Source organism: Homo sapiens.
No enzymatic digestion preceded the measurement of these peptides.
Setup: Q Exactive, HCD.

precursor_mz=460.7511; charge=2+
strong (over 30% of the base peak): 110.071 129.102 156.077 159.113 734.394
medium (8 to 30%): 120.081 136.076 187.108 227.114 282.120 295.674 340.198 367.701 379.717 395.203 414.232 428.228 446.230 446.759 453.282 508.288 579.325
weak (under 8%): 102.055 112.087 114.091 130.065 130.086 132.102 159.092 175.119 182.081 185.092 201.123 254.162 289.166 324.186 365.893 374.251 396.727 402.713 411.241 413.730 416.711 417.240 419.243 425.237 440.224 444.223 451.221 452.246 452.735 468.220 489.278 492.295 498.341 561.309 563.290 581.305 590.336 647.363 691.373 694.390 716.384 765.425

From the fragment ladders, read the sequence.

Neutral precursor mass: 919.488 Da, from m/z 460.7511 at charge 2+.

y ladder as read from the C-terminus, with water plus a proton (19.018) as the base:
y1 156.077: +137.059 = H
y2 227.114: +71.037 = A
y3 340.198: +113.084 = L/I
y4 453.282: +113.084 = L/I
y5 590.336: +137.054 = H
y6 647.363: +57.027 = G
y7 734.394: +87.031 = S
From: last y ion; to: whole peptide (MH+); difference: 186.10 = possibly S + V (order not shown)

Beginning at a proton (1.007), read the b ions from the N-terminus:
b2 187.108: +186.101 = possibly S + V (order not shown)
b(n) 468.220: +281.112 = an unresolved gap
b(n) 581.305: +113.085 = L/I
b(n) 694.390: +113.085 = L/I
b(n) 765.425: +71.035 = A
Last b -> MH+ - H2O (whole peptide): 137.06 = H

The steps fix {186.101}SGHLLAH, where a mass stands for residues that they leave open. Each L may be isoleucine.

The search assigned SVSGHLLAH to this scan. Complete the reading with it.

186.101 Da is SV, whose residues add up to 186.100.
Its calculated mass is 919.488 Da, and the precursor gives 919.488.

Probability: 99%
Identified fragments:
y1	156.077
y2	227.114
y3	340.198
y4	453.282
y5	590.336
y5^2+	295.674
y6	647.363
y6^2+	324.186
y7	734.394
y7^2+	367.701
y8^2+	417.240
b2	187.108
b5	468.220
b6	581.305
b7	694.390
b8	765.425
y7-H2O	716.384
b6-H2O	563.290
a2	159.113
a5	440.224
internal SGH	282.120
internal SGHL	395.203
immonium H	110.071
Further peaks fit a co-eluting peptide: RVYWSTTDARK (3+), giving y3 374.251, b3 419.243, y4 489.278, y6 691.373